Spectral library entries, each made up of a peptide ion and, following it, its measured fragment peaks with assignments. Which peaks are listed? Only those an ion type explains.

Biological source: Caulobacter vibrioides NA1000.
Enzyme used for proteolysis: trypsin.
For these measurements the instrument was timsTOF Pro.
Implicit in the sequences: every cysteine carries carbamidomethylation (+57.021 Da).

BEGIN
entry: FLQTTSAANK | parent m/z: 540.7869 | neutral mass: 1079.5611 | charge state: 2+
m/z;Rel. Int.;assignment
233.163;297;a2
244.133;67;y2-NH3
332.189;115;y3
403.227;159;y4
410.712;66;y8++
458.745;67;y9-NH3++
467.257;65;y9++
490.262;128;b4
531.791;67;precursor-H2O++
591.306;270;b5
692.355;699;y7
802.398;813;b8-H2O
820.418;999;b8
END
How sure: near certain, 99%

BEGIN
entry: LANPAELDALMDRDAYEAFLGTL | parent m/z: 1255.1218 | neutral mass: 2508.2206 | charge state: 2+
m/z;Rel. Int.;assignment
385.245;23;y4-H2O
403.255;30;y4
526.250;10;PAELD internal
532.312;10;y5-H2O
550.322;83;y5
596.303;27;b6
621.360;61;y6
709.385;20;b7
750.403;30;y7
824.413;23;b8
895.450;17;b9
913.465;27;y8
1008.533;16;b10
1053.992;50;b19++
1181.063;27;b22-NH3++
1959.913;73;b18
2088.968;28;b19-H2O
2202.047;38;b20-H2O
2211.055;26;y20
2220.062;197;b20
2260.075;22;b21-NH3
2277.090;121;b21
2325.115;16;y21
2350.148;17;a22
2360.119;54;b22-H2O
2378.131;165;b22
2509.227;999;precursor
END
How sure: near certain, 99%

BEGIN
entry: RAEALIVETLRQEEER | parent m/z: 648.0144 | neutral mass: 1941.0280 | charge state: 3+
m/z;Rel. Int.;assignment
304.159;27;y2
433.202;11;y3
530.773;10;y8++
541.312;33;b5
654.392;25;b6
753.463;12;b7
819.946;22;b14++
884.457;11;b15++
1252.733;12;b11
1767.911;13;b15
1785.926;19;y15
1942.037;999;precursor
END
How sure: near certain, 99%